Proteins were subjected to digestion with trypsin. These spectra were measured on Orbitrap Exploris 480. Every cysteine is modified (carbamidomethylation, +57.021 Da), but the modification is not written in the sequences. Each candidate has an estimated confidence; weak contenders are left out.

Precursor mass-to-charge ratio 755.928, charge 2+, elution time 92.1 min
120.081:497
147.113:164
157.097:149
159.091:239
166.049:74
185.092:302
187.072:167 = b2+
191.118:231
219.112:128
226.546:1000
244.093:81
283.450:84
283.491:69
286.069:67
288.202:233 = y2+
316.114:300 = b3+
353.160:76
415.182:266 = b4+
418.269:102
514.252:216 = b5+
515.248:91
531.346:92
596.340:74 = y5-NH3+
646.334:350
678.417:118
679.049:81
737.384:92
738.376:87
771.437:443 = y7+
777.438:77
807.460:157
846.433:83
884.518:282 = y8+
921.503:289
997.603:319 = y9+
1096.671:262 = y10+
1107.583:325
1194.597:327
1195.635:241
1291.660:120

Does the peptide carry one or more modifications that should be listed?
None.

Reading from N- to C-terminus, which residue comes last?
That is arginine (R).

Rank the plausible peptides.
DAEVVIIGTPIDLR, probability 0.99

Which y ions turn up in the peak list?
y2, y7, y8, y9 and y10.